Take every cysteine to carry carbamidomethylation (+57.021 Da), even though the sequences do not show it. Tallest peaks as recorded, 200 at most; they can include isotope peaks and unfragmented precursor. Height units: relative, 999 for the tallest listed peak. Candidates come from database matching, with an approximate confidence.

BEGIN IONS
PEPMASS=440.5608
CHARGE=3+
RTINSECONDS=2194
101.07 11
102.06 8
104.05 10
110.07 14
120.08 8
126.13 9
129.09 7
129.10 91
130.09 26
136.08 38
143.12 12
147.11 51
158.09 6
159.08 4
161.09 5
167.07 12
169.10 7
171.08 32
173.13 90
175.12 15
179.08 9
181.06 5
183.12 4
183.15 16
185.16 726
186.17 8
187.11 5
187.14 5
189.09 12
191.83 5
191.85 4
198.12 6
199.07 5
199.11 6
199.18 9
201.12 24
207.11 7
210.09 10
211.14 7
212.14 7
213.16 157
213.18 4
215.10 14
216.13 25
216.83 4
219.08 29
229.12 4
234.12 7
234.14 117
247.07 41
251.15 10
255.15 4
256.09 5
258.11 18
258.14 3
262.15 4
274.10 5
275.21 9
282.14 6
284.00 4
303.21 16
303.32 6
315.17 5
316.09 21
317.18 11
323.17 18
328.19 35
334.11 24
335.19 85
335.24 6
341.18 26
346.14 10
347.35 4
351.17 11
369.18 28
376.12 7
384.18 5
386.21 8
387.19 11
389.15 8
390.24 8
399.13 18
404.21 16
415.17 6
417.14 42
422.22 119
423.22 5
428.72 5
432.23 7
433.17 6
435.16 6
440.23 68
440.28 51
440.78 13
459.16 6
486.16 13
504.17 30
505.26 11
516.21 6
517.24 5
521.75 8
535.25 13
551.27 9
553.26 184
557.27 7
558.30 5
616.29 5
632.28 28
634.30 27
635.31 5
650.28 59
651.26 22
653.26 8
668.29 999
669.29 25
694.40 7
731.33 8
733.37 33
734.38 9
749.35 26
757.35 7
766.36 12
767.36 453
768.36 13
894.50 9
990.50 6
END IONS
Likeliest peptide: TVESGIVEDDKK 0.90
Mods: none; Elemental formula: C55H94N14O23; Calculated monoisotopic mass: 1318.6616 Da; Intensity explained: 9%
Peaks accounted for: y1-18 = 129.10 | a2 = 173.13 | y1 = 147.11 | y6 = 733.37 | y5 = 634.30 | y1-17 = 130.09 | b2 = 201.12 | y4 = 505.26 | y2 = 275.21 | y10-18^2+ = 551.27 | y6 iso1 = 734.38 | imm E = 102.06 | y3 = 390.24 | y3-17^2+ = 187.11 | y5 iso1 = 635.31 | y5-18 = 616.29 | b2-18 = 183.12

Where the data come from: Peptides were produced with trypsin as the protease. Tandem mass spectra were obtained by HCD.